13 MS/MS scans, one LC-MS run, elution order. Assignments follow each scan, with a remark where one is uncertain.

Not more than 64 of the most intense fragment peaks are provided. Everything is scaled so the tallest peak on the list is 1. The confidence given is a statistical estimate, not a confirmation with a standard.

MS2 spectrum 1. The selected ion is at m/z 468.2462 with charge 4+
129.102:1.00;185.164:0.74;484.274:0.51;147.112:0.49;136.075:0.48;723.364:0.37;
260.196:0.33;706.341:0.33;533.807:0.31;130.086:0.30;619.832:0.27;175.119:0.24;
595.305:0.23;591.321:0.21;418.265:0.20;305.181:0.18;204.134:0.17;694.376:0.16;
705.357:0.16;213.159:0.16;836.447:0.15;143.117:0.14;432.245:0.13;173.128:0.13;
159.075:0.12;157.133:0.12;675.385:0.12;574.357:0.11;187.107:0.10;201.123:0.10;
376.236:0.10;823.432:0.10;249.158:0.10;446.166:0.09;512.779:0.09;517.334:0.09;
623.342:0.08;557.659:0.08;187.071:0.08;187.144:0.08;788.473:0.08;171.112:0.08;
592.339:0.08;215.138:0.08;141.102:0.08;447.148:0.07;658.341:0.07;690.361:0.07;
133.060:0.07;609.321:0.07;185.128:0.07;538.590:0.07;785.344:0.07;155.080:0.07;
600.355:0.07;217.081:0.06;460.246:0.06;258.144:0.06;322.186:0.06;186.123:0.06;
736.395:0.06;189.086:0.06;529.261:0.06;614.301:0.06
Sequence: SKGEAGTGDVSEAVRHLR via the M+1 peak - highly likely, 90%
Elemental formula: C76H129N27O28
Peak identities:
  175.119 y1
  376.236 y6^2+
  432.245 y7-NH3^2+
  484.274 y8^2+
  533.807 y9^2+
  591.321 y10^2+
  619.832 y11^2+
  785.344 b9-H2O

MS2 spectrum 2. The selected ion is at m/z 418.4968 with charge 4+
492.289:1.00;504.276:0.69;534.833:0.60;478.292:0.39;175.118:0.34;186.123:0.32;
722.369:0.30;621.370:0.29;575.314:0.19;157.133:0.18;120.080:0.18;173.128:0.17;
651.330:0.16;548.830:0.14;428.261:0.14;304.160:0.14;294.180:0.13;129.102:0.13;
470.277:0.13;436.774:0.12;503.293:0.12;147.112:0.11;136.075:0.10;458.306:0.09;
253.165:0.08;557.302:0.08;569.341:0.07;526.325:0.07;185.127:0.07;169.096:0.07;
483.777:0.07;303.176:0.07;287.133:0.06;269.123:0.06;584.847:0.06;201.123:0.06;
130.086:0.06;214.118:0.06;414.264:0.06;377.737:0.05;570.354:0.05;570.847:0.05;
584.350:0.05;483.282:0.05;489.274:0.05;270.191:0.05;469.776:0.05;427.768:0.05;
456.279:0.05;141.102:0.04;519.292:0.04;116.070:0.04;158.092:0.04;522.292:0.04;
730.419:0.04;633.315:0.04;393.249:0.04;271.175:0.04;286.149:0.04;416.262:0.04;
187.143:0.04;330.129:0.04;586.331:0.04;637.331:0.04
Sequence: LRVQTRTQIASLQ[Deamidated]R - highly likely, 95%
Elemental formula: C70H127N25O22 | Precursor error: -0.4 ppm
Peak identities:
  158.092 y1-NH3
  175.118 y1
  253.165 b2-NH3
  270.191 b2
  286.149 y2-H2O
  287.133 y2-NH3
  304.160 y2
  377.737 b6^2+
  428.261 b7^2+
  483.282 b8-H2O^2+
  483.777 b8-NH3^2+
  492.289 b8^2+
  504.276 y4
  548.830 b9^2+
  557.302 y5-H2O
  575.314 y5
  584.350 b10^2+
  584.847 b10^2+ M+1

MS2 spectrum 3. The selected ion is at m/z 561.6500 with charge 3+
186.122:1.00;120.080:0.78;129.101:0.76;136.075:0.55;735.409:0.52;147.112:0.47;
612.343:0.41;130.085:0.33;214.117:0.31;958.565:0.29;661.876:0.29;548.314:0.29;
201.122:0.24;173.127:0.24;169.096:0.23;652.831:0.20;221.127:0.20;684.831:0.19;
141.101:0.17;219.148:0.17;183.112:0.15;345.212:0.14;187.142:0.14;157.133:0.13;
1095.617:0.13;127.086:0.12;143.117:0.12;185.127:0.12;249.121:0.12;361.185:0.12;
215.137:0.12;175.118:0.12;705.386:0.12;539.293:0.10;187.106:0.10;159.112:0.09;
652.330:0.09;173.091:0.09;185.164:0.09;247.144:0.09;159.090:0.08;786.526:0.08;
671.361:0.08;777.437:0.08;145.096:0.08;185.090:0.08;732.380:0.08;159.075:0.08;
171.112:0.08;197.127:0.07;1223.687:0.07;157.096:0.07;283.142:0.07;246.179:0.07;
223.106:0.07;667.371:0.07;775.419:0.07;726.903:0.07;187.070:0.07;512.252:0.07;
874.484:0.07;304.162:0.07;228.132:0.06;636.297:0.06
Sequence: NVFVGAHGN[Deamidated]SIRALVK - highly likely, 95%
Elemental formula: C75H123N23O21 | Precursor error: +1.1 ppm
Peak identities:
  120.080 imm(F)
  129.101 y1-H2O
  130.085 y1-NH3
  147.112 y1
  157.096 int(VG)
  157.133 int(AL-CO)
  173.127 int(SI-CO)
  183.112 int(SI-H2O)
  185.127 int(AL)
  186.122 a2
  201.122 int(SI)
  214.117 b2
  219.148 int(VF-CO)
  228.132 int(VGA)
  246.179 y2
  247.144 int(VF)
  304.162 int(FVG)
  361.185 b3
  548.314 y10^2+
  612.343 y12^2+
  661.876 y13^2+
  726.903 y14-NH3^2+
  735.409 y14^2+
  958.565 y9
  1095.617 y10
  1223.687 y12

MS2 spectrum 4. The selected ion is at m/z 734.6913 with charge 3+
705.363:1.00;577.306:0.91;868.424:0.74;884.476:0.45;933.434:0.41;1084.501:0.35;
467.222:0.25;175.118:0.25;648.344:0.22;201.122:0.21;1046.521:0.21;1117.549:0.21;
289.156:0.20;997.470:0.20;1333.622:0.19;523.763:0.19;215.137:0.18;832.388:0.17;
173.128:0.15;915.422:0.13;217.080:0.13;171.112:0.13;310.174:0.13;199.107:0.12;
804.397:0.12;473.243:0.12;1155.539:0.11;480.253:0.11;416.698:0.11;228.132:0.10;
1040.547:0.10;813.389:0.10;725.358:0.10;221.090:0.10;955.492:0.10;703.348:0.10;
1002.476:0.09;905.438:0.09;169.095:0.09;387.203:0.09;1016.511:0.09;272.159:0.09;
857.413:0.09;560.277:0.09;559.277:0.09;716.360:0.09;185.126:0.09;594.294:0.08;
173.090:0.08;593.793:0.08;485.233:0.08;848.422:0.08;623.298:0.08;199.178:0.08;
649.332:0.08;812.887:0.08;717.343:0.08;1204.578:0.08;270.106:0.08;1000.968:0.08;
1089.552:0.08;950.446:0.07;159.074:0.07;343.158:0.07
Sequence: TPSQRYAELASEYGAPAYAR via the M+1 peak - almost certain, 99%
Elemental formula: C97H145N27O32
Peak identities:
  159.074 int(AS)
  169.095 int(AP)
  171.112 a2
  175.118 y1
  185.126 int(LA)
  199.107 b2
  217.080 int(SE)
  221.090 int(YG)
  272.159 int(LAS)
  289.156 y5^2+
  467.222 b8^2+
  480.253 y4
  523.763 b9^2+
  559.277 b10^2+
  560.277 y5-NH3
  577.306 y5
  593.793 b11-H2O^2+
  594.294 b11-NH3^2+
  648.344 y6
  703.348 int(PSQRYA)
  705.363 y7
  804.397 b7
  812.887 b15^2+
  813.389 b15^2+ M+1
  868.424 y8
  905.438 a8
  915.422 b8-H2O
  933.434 b8
  997.470 y9
  1046.521 b9
  1084.501 y10
  1117.549 b10
  1155.539 y11
  1204.578 b11
  1333.622 b12

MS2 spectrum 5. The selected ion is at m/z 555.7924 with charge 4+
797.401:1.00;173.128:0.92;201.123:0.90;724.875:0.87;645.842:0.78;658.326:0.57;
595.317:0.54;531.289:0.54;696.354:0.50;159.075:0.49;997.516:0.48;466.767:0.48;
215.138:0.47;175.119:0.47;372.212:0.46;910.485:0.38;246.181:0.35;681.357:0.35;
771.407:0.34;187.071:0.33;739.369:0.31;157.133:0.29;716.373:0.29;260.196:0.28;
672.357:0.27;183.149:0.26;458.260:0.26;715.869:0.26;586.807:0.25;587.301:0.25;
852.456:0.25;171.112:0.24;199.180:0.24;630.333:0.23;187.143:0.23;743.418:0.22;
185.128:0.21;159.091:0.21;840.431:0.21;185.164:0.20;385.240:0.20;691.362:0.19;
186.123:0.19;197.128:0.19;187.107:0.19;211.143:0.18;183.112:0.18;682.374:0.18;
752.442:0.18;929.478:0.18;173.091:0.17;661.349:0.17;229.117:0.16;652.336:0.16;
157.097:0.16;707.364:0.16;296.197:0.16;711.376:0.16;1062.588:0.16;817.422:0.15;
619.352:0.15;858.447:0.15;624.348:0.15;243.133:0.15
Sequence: FGPREAISATQEYPIRVER via the M+1 peak - almost certain, 99%
Elemental formula: C98H155N29O30
Peak identities:
  175.119 y1
  385.240 y6^2+
  466.767 y7^2+
  531.289 y8^2+
  586.807 y9-NH3^2+
  595.317 y9^2+
  630.333 a6
  645.842 y10^2+
  658.326 b6
  672.357 y17^3+
  681.357 y11^2+
  691.362 y18^3+
  715.869 y12-H2O^2+
  716.373 y12-NH3^2+
  724.875 y12^2+
  743.418 a7
  752.442 y6-NH3
  771.407 b7
  840.431 b8-H2O
  858.447 b8
  929.478 b9

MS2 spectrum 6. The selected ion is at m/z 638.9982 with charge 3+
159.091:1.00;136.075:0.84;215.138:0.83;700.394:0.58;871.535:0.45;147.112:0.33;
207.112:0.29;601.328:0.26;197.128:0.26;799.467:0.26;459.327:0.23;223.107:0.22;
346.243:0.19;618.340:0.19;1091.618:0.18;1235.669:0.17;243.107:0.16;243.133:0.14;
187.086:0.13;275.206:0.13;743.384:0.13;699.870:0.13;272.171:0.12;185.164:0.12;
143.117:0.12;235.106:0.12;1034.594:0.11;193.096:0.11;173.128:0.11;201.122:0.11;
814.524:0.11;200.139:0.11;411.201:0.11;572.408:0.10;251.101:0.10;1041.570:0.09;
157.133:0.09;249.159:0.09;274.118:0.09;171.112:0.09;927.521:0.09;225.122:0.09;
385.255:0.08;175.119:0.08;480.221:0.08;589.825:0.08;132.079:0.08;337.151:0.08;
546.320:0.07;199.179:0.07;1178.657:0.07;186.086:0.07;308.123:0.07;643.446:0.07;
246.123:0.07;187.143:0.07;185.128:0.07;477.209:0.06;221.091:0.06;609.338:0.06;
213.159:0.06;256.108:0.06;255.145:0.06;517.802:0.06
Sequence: EIWSYGSGYGGNAILAKK via the M+1 peak - almost certain, 99%
Elemental formula: C88H132N22O26
Peak identities:
  136.075 imm(Y)
  147.112 y1
  157.133 int(AI-CO)
  159.091 imm(W)
  185.128 int(AI)
  186.086 int(NA)
  193.096 int(YG-CO)
  200.139 int(AK)
  215.138 a2
  221.091 int(YG)
  223.107 int(SY-CO)
  225.122 b2-H2O
  243.107 int(GNA)
  243.133 b2
  246.123 int(WS-CO)
  251.101 int(SY)
  256.108 int(WS-H2O)
  274.118 int(WS)
  275.206 y2
  308.123 int(SYG)
  346.243 y3
  411.201 b3-H2O
  459.327 y4
  517.802 y10^2+
  546.320 y11^2+
  572.408 y5
  589.825 y12^2+
  609.338 y13-H2O^2+
  618.340 y13^2+
  643.446 y6
  699.870 y14^2+
  743.384 y15^2+
  871.535 y9
  1034.594 y10
  1091.618 y11
  1178.657 y12
  1235.669 y13

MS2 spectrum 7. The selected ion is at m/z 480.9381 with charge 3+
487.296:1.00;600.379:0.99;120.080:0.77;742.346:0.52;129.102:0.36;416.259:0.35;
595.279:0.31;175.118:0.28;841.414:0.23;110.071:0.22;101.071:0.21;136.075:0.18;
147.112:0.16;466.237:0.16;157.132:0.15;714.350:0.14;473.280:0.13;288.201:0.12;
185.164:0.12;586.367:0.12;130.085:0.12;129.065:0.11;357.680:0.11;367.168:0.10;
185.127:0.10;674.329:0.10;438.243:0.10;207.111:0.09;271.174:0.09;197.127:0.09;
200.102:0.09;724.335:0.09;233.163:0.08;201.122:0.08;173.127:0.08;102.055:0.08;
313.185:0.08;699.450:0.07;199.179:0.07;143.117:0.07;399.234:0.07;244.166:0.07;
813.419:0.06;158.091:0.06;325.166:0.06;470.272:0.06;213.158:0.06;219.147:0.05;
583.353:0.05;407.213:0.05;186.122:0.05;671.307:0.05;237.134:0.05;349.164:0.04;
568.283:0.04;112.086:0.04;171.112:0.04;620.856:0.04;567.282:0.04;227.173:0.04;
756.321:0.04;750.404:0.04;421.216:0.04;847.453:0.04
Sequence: unidentified

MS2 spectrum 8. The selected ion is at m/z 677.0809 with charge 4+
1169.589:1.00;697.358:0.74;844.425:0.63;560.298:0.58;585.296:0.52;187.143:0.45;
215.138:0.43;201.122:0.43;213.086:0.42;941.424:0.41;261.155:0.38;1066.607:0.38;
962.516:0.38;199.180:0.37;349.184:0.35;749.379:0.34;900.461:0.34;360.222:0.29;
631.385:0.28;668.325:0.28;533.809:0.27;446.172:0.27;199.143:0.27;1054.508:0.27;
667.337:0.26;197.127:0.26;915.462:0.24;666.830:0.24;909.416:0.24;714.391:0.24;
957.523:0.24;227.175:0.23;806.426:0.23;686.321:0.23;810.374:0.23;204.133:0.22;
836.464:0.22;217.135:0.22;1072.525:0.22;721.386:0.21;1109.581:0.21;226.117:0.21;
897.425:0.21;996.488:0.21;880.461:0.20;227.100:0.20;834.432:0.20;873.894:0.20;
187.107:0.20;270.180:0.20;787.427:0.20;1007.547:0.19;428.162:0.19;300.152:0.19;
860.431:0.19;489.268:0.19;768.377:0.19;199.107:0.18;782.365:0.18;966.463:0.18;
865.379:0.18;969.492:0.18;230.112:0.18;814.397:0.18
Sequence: KMTIWGNHSSTQYPDIFHAEVGGK via the M+2 peak - highly likely, 90%
Elemental formula: C121H179N33O36S
Peak identities:
  187.107 y2-NH3
  204.133 y2
  261.155 y3
  300.152 int(AEV)
  349.184 y7^2+
  360.222 y4
  489.268 y5
  560.298 y6
  585.296 y11^2+
  666.830 y12^2+
  667.337 y12^2+ M+1
  686.321 b12^2+
  697.358 y7
  844.425 y8
  865.379 b15-NH3^2+
  873.894 b15^2+
  1072.525 y10
  1169.589 y11

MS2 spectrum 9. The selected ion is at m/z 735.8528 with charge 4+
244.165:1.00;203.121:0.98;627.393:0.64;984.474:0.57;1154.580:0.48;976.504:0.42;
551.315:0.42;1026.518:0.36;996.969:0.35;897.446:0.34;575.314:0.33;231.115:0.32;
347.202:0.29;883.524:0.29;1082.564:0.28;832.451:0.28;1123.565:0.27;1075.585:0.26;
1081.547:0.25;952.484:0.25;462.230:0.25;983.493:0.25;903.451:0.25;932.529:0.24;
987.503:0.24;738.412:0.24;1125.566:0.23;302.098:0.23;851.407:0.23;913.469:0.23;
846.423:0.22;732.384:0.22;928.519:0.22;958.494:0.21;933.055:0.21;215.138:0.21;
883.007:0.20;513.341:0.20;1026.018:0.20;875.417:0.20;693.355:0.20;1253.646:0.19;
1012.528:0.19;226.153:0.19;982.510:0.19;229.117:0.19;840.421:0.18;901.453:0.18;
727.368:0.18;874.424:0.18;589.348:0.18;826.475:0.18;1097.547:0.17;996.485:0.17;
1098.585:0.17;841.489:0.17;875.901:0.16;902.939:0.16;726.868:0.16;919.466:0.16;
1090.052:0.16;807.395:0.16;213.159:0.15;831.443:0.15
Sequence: VMSADDAAQFVNHGDKVGISGFTGAGYPK via the M+1 peak - highly likely, 95%
Elemental formula: C129H195N35O42S
Peak identities:
  203.121 a2
  226.153 y2-H2O
  231.115 b2
  244.165 y2
  302.098 int(ADD)
  693.355 y7
  840.421 y8
  897.446 y9
  952.484 y19^2+
  984.474 y10
  1026.018 y20^2+
  1026.518 y20^2+ M+1
  1090.052 y21^2+
  1125.566 y22^2+
  1154.580 y12
  1253.646 y13

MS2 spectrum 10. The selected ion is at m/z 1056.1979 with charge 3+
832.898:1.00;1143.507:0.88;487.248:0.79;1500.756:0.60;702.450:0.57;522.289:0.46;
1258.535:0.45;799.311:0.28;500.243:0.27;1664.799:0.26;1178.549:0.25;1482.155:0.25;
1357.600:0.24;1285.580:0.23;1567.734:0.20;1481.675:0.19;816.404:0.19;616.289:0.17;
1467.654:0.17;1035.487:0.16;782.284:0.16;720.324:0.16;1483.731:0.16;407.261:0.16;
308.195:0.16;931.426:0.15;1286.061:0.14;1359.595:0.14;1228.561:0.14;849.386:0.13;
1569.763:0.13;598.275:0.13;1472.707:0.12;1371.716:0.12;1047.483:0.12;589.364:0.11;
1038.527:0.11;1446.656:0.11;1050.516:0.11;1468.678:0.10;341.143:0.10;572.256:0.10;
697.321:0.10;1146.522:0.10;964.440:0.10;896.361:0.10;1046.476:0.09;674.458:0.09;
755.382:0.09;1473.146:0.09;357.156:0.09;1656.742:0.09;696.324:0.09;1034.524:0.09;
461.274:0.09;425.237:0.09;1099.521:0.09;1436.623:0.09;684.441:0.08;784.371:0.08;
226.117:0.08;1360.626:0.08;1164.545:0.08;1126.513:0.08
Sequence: KLLSFLPQNNSEEPPIVDPDDSIEPNEK via the M+2 peak - highly likely, 90%
Elemental formula: C139H218N34O50
Peak identities:
  226.117 int(PQ)
  308.195 int(PPI)
  341.143 int(EPN)
  407.261 int(PPIV)
  425.237 int(PIVD)
  461.274 int(LLSF)
  487.248 y4
  522.289 int(PPIVD)
  572.256 y10^2+
  589.364 b5
  598.275 y5-H2O
  616.289 y5
  674.458 a6
  684.441 b6-H2O
  702.450 b6
  784.371 y14^2+
  816.404 y7
  832.898 y15^2+
  931.426 y8
  1143.507 y10
  1258.535 y11
  1357.600 y12
  1371.716 b12
  1483.731 b13-NH3
  1500.756 b13
  1567.734 y14
  1664.799 y15

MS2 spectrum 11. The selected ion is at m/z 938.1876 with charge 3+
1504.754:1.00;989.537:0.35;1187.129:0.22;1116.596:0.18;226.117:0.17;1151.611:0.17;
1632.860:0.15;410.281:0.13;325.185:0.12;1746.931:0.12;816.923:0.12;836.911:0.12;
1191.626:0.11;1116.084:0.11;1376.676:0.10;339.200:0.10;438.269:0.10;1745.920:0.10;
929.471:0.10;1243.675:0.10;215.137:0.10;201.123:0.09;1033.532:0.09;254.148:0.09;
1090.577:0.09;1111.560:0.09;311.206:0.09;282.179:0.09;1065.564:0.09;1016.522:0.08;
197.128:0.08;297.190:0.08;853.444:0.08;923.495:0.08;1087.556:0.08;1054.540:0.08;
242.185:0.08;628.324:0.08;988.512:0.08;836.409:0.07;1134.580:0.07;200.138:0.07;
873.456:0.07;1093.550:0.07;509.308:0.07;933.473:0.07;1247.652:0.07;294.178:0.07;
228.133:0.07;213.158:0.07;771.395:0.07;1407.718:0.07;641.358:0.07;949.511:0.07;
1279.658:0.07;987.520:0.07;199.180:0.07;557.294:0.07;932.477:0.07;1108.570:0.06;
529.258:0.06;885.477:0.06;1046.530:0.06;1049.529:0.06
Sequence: VGPALAAGN[Deamidated]TIVLKPSETTPESALVFAR via the M+2 peak - highly likely, 90%
Elemental formula: C126H208N32O40
Peak identities:
  197.128 int(TI-H2O)
  213.158 int(IV)
  215.137 int(TI)
  226.117 int(GPA)
  242.185 int(LK)
  254.148 b3
  282.179 int(PAL)
  297.190 a4
  325.185 b4
  339.200 int(GPAL)
  438.269 b5
  509.308 b6
  816.923 y15^2+
  836.409 b10-NH3
  853.444 b10
  873.456 y16^2+
  885.477 y26^3+
  949.511 b11-NH3
  989.537 y9
  1090.577 y10
  1116.084 y21^2+
  1151.611 y22^2+
  1187.129 y23^2+
  1191.626 y11
  1243.675 y24^2+
  1407.718 y13
  1504.754 y14
  1632.860 y15
  1745.920 y16
  1746.931 y16 M+1

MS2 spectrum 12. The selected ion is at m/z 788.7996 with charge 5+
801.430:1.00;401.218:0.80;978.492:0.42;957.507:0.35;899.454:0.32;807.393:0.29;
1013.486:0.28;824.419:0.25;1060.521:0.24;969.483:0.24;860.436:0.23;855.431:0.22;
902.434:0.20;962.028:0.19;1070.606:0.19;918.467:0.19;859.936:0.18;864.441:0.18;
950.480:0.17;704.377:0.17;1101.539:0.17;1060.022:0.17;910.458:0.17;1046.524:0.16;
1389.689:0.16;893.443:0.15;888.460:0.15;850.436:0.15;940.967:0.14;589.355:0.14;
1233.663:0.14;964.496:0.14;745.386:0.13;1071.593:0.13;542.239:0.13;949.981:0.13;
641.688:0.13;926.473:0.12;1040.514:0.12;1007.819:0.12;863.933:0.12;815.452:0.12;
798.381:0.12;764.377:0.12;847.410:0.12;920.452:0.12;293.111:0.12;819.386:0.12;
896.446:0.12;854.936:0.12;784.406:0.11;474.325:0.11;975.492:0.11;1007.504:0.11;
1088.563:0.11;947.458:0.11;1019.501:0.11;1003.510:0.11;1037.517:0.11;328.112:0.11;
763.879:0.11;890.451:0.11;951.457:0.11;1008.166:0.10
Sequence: GYQDLLRELATEHSIATGYTAYGGHYLGVPDDTLIK via the M+2 peak - almost certain, 99%
Elemental formula: C177H269N45O57
Peak identities:
  328.112 int(PDD)
  401.218 y7^2+
  474.325 y4
  542.239 int(PDDTL)
  589.355 y5
  704.377 y6
  763.879 b13^2+
  764.377 b21^3+
  784.406 y7-NH3
  798.381 b14-H2O^2+
  801.430 y7
  807.393 b14^2+
  824.419 y15^2+
  854.936 b15-H2O^2+
  855.431 b15-NH3^2+
  859.936 y16^2+
  860.436 y16^2+ M+1
  863.933 b15^2+
  864.441 b15^2+ M+1
  890.451 b16-H2O^2+
  893.443 y25^3+
  899.454 b16^2+
  902.434 b25^3+
  910.458 y17^2+
  940.967 b17-H2O^2+
  949.981 b17^2+
  950.480 b17^2+ M+1
  957.507 y9
  969.483 b18-H2O^2+
  975.492 b8
  978.492 b18^2+
  1013.486 b28^3+
  1060.022 b19^2+
  1060.521 b19^2+ M+1
  1070.606 y10
  1088.563 b9
  1101.539 b20-H2O^2+
  1233.663 y11
  1389.689 b12

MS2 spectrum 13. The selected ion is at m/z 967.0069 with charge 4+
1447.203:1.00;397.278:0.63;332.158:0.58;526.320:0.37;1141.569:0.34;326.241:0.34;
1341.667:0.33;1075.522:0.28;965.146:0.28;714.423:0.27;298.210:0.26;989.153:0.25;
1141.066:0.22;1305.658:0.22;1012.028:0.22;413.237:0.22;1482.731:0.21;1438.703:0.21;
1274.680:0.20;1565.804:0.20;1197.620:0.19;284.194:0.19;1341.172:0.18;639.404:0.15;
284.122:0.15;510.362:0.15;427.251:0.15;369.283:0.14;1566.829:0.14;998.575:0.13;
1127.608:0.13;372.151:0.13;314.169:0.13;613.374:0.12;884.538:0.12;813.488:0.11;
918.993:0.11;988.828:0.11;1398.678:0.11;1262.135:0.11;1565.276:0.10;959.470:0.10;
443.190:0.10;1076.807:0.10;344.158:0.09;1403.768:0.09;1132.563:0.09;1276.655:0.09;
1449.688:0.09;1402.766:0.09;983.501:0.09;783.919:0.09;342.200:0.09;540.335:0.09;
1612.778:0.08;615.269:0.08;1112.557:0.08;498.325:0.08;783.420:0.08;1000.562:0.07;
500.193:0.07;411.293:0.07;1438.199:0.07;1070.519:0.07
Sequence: VIIALEPYAPDASELEEGESAIYKFENAVTGGRVPK via the M+2 peak - highly likely, 90%
Elemental formula: C174H272N42O57
Peak identities:
  284.122 int(APD)
  298.210 int(IIA)
  314.169 int(ALE)
  326.241 b3
  332.158 int(PYA)
  369.283 a4
  397.278 b4
  411.293 int(IIAL)
  427.251 int(IALE)
  500.193 int(PDASE)
  510.362 b5
  613.374 y6
  615.269 int(PYAPDA)
  639.404 b6
  714.423 y7
  783.420 y14^2+
  783.919 y14^2+ M+1
  813.488 y8
  884.538 y9
  918.993 y17^2+
  965.146 y27^3+
  988.828 y28^3+
  998.575 y10
  1012.028 y19^2+
  1075.522 y30^3+
  1127.608 y11
  1132.563 y21-NH3^2+
  1141.066 y21^2+
  1141.569 y21^2+ M+1
  1197.620 y22^2+
  1262.135 y23^2+
  1274.680 y12
  1305.658 y24^2+
  1341.172 y25^2+
  1341.667 y25^2+ M+1
  1398.678 y26^2+
  1402.766 y13
  1403.768 y13 M+1
  1438.199 y27-H2O^2+
  1438.703 y27-NH3^2+
  1447.203 y27^2+
  1482.731 y28^2+
  1612.778 y30^2+

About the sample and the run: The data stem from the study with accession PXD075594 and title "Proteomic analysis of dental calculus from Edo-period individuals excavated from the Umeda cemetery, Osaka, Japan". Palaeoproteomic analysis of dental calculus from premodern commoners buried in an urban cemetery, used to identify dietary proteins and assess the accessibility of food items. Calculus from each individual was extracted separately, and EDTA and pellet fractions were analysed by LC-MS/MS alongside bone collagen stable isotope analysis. Sample details: organism: Homo sapiens; material: dental calculus (archaeological). Protease: trypsin. Instrument and fragmentation method: Q Exactive Plus, HCD.